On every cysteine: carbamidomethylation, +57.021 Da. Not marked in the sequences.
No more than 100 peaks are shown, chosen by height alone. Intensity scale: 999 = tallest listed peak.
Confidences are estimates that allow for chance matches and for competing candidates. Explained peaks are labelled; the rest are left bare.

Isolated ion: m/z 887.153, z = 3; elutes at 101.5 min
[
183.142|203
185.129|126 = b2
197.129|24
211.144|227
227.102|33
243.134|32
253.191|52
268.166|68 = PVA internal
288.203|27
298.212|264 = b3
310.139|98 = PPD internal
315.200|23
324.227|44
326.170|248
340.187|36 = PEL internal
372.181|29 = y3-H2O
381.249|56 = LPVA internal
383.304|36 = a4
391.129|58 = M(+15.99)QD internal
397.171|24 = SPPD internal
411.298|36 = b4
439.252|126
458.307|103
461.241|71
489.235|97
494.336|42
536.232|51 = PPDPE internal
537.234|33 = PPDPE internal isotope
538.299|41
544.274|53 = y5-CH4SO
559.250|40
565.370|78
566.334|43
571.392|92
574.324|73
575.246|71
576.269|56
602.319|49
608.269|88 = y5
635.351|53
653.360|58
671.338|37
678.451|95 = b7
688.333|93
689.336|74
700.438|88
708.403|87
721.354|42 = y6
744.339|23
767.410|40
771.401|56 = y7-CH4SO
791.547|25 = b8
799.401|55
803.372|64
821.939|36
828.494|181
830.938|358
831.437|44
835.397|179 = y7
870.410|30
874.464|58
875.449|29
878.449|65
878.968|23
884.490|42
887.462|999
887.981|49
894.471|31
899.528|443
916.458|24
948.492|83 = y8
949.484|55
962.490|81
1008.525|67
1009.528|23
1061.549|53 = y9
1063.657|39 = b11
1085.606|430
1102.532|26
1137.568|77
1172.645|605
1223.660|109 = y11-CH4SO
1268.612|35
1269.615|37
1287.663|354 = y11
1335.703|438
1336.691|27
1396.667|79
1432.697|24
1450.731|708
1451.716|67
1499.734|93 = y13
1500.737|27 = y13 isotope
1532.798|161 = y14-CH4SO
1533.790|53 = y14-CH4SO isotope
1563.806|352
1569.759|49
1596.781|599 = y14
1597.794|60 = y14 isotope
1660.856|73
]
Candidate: IALLPVALGQSPPDPELINLAM(+15.99)QDK, 0.99
Chemical formula: C119H199N29O37S; Backbone bonds with an ion: 13 of 24; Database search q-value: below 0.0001; From protein: Homoserine kinase (SMACR_07850, A0A8S8ZLQ3); Location: 253-277
Probable co-eluting peptide: IPIDYSWAQELGLIR (2+), giving 211.144 -> b2; 288.203 -> y2; 324.227 -> b3; 439.252 -> b4; 458.307 -> y4; 571.392 -> y5; 602.319 -> b5; 700.438 -> y6; 828.494 -> y7; 899.528 -> y8; 1085.606 -> y9; 1172.645 -> y10; 1335.703 -> y11; 1450.731 -> y12; 1563.806 -> y13

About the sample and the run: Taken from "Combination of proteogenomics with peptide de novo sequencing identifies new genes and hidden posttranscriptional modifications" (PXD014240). Organism(s): Sordaria macrospora. Enzyme used for proteolysis: trypsin.